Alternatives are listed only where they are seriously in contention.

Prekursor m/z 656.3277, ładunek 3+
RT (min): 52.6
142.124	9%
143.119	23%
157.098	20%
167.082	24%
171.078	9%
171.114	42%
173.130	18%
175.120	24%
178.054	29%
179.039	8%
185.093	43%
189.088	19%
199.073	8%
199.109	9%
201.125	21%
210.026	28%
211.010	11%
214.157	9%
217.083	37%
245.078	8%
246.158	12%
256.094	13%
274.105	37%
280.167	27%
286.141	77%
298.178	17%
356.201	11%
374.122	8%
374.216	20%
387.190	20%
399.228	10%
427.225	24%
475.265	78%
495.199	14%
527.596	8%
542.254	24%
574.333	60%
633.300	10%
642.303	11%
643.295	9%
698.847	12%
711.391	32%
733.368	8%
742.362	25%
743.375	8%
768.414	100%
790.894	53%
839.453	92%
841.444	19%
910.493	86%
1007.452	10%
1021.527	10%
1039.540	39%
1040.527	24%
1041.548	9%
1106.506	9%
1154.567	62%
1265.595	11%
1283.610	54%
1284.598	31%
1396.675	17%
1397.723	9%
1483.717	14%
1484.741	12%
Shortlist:
  IGDTPSLEDEAAGHVTQAR (confidence 99%)
Elemental formula: C81H131N25O32
Mass error: +11.2 ppm
Share of listed intensity explained: 81%
Backbone bonds with an ion: 17 of 18
Precursor neutral mass: 1965.961 Da
Termini: one end was not made by the enzyme
Matched peaks: 175.120 is y1+ | 246.158 is y2+ | 374.216 is y3+ | 475.265 is y4+ | 574.333 is y5+ | 711.391 is y6+ | 356.201 is y6++ | 768.414 is y7+ | 839.453 is y8+ | 910.493 is y9+ | 1039.540 is y10+ | 1154.567 is y11+ | 1283.610 is y12+ | 642.303 is y12++ | 1396.675 is y13+ | 698.847 is y13++ | 1483.717 is y14+ | 742.362 is y14++ | 790.894 is y15++ | 171.114 is b2+ | 286.141 is b3+ | 387.190 is b4+ | 1021.527 is y10-H2O+ | 1265.595 is y12-H2O+ | 633.300 is y12-H2O++ | 733.368 is y14-H2O++ | 143.119 is a2+ | 157.098 is internal PS-CO | 167.082 is internal PS-H2O | 173.130 is internal SL-CO | 185.093 is internal PS | 189.088 is internal DT-CO | 199.073 is internal DT-H2O | 199.109 is internal TP | 201.125 is internal SL | 217.083 is internal DT | 245.078 is internal ED | 256.094 is internal GDT-H2O | 274.105 is internal GDT | 280.167 is internal PSL-H2O | 298.178 is internal PSL | 374.122 is internal EDE | 399.228 is internal TPSL

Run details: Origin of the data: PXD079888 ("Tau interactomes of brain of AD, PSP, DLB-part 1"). Biological source: Homo sapiens. Sample details: material: postmortem brain; clinical group: progressive supranuclear palsy; treatment: pull-down with T18 anti-misfolded tau antibody. The protein sample was treated with trypsin for digestion. Instrument: Q Exactive; fragmentation: HCD.